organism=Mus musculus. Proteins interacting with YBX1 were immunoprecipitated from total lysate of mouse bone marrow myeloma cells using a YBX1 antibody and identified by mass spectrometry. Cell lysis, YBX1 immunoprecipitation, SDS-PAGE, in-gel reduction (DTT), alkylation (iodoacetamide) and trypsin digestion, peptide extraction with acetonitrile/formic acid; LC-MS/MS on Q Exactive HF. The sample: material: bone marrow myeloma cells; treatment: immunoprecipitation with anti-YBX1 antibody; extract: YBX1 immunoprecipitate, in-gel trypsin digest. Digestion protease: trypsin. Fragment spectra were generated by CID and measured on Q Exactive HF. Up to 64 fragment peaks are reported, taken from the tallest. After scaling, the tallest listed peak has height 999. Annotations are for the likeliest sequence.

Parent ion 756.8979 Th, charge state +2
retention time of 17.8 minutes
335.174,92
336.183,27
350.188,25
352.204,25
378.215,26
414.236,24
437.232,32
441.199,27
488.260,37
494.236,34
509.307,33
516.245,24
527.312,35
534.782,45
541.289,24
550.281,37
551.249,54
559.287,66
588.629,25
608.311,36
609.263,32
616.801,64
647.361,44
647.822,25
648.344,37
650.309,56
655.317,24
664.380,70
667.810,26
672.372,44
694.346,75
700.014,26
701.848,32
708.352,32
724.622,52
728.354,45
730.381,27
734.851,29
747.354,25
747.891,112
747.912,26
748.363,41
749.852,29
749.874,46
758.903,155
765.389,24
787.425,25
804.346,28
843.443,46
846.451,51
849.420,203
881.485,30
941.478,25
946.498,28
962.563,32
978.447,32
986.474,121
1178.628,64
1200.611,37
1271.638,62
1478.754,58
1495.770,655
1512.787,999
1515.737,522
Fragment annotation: 335.174: y2, 551.249: y4, 650.309: y5, 849.420: y7, 986.474: y8, 550.281: y9^2, 1200.611: y10, 1271.638: y11, 414.236: b4, 527.312: b5, 664.380: b6, 1178.628: b11, 509.307: b5-H2O, 647.361: b6-NH3, 846.451: b8-NH3, 747.891: p-H2O^2, 1512.787: p
Best candidate: QIATLHAQVTDM(cam)K
Confidence: 65%
Alternative assignments: QIATLHAQVTDMK(cam) (10%); anything else (25%)